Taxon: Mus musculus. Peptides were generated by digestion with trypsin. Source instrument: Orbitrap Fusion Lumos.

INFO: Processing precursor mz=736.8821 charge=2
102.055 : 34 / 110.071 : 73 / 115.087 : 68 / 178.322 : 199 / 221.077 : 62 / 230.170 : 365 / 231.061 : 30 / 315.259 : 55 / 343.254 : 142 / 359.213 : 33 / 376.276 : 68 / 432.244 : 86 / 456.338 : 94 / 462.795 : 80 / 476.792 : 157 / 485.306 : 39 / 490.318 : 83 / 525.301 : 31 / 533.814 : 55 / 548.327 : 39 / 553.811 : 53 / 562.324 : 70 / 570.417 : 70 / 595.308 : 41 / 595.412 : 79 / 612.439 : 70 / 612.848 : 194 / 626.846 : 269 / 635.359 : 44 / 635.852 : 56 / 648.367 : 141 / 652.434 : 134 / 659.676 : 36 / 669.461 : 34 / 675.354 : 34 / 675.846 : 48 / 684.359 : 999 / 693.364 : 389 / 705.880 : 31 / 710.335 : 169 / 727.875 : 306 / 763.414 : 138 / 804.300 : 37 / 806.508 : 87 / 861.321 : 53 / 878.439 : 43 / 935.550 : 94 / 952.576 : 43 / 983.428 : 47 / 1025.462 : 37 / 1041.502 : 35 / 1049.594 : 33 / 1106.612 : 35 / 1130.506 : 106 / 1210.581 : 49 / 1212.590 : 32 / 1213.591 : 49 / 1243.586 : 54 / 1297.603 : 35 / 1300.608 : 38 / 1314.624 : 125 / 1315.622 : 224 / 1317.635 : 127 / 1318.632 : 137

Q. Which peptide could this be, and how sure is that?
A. (tmt)-LIRGPGENGEDS
Confidence in the match: firm
Also possible: nothing close

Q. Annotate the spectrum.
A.
m/z 102.055: imm(E)
m/z 221.077: y2
m/z 230.170: cleaved tag
m/z 315.259: a1
m/z 343.254: b1
m/z 456.338: b2
m/z 476.792: b7^2+
m/z 525.301: b8-NH3^2+
m/z 533.814: b8^2+
m/z 553.811: b9-NH3^2+
m/z 562.324: b9^2+
m/z 595.412: b3-NH3
m/z 612.439: b3
m/z 626.846: b10^2+
m/z 652.434: b4-NH3
m/z 669.461: b4
m/z 675.354: b11-H2O^2+
m/z 675.846: b11-NH3^2+
m/z 684.359: b11^2+
m/z 727.875: p-H2O^2+
m/z 804.300: y8
m/z 806.508: b6-NH3
m/z 861.321: y9
m/z 935.550: b7-NH3
m/z 952.576: b7
m/z 1049.594: b8-NH3
m/z 1106.612: b9-NH3
m/z 1130.506: y11